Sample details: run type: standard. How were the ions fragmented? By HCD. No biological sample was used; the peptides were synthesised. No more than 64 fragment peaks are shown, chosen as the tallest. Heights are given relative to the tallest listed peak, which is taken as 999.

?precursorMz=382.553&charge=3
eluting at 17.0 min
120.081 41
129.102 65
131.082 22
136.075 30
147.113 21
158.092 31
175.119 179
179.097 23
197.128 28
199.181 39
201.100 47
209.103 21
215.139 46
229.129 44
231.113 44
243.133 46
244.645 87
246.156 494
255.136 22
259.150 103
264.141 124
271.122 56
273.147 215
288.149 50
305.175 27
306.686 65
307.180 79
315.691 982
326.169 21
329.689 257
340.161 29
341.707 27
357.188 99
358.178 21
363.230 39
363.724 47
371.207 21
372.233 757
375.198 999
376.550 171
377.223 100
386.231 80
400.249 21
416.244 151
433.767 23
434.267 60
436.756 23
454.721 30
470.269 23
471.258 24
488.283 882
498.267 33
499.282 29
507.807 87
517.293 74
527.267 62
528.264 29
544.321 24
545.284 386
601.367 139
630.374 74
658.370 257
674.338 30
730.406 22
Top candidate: MRKEILEAR (secure, 99%)
Calculated mass: 1144.6387 Da; Explained intensity: 64%; Bond coverage: 8 of 8; Observed mass: 1144.637 Da; Residues whose order the peaks leave open: none
Annotated peaks: 158.092 is y1-NH3+; 175.119 is y1+; 179.097 is y3-H2O++; 215.139 is internal EI-CO; 229.129 is y2-NH3+; 243.133 is internal EI; 244.645 is y4++; 246.156 is y2+; 264.141 is b4-H2O++; 271.122 is b2-NH3+; 273.147 is b4++; 288.149 is b2+; 329.689 is b5++; 357.188 is y3-H2O+; 375.198 is y3+; 376.550 is p-H2O+++; 377.223 is b6-H2O++; 386.231 is b6++; 416.244 is b3+; 470.269 is y4-H2O+; 471.258 is y4-NH3+; 488.283 is y4+; 507.807 is y8++; 517.293 is a4+; 528.264 is b4-NH3+; 545.284 is b4+; 601.367 is y5+; 630.374 is a5+; 658.370 is b5+; 730.406 is y6+